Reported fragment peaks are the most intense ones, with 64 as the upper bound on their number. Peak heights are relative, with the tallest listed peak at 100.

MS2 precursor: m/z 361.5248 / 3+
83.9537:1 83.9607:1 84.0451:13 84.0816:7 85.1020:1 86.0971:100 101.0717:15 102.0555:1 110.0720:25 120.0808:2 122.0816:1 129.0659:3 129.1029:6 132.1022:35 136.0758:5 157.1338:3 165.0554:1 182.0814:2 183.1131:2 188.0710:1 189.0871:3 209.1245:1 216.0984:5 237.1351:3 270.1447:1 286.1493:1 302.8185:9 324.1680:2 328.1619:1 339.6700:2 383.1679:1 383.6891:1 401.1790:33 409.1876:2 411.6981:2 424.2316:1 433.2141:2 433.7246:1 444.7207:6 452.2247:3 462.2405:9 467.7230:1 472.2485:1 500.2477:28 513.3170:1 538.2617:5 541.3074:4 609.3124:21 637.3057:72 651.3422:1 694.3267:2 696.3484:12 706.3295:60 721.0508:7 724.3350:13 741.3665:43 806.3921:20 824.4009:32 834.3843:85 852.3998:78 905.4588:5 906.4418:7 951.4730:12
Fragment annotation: y1 at 132.1022 | b2 at 286.1493 | b3 at 401.1790 | b4 at 500.2477 | b5 at 637.3057 | b6 at 724.3350 | b7 at 852.3998 | b8 at 951.4730 | b3-H2O at 383.1679 | b6-H2O at 706.3295 | b7-H2O at 834.3843 | b8-NH3^2 at 467.7230 | a5 at 609.3124 | a6 at 696.3484 | a7 at 824.4009 | internal-SQ at 216.0984 | internal-VH at 237.1351 | internal-VHS at 324.1680 | internal-VHSQ at 452.2247 | Imm-E-H2O at 84.0451 | Imm-L/I at 86.0971 | Imm-Q at 101.0717 | Imm-E at 102.0555 | Imm-H at 110.0720
ID: REDVHSQVI - 0.99
Elemental formula: C45H75N15O16
Calculated monoisotopic mass: 1081.5516 Da
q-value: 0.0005
Observed mass: 1081.553 Da
Residues whose order the peaks leave open: R1-E2

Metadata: Derived from Homo sapiens. Recorded for this sample: extract: MHC class I immunoprecipitated peptides. These peptides were analyzed without prior protease digestion. The instrument used was orbitrap.